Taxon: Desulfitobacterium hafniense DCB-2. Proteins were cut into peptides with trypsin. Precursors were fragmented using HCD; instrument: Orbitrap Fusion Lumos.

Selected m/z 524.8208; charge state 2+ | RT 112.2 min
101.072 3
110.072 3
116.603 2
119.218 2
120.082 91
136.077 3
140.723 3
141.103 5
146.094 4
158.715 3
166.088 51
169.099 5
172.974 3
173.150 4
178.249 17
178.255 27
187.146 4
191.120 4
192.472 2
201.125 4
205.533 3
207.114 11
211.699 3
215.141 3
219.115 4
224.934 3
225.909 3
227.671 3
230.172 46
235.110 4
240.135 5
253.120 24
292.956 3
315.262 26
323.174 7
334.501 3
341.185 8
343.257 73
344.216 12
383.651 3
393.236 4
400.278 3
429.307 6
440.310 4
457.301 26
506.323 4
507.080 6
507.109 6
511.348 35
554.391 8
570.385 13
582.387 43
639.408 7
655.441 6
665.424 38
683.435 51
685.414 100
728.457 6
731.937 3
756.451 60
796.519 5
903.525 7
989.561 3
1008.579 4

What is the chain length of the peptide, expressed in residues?
Its length is 8 residues.

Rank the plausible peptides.
[TMT6plex]-IPAATLSF, very high, 99%

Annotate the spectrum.
imm(F) = 120.082; b1 = 343.257; b5 = 683.435; y1 = 166.088; whole tag = 230.172; b4 = 582.387; b5-H2O = 665.424; b3 = 511.348; a1 = 315.262; y2 = 253.120; a4 = 554.391; internal PAAT = 341.185; a5 = 655.441; b6 = 796.519; internal PA = 169.099; internal PA-CO = 141.103; internal PAA = 240.135; y2-H2O = 235.110; internal LS = 201.125; b2 = 440.310; internal TL-CO = 187.146; internal TL = 215.141

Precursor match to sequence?
Since the calculated m/z is 524.8156, the error works out to +9.8 ppm.

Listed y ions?
y1 and y2.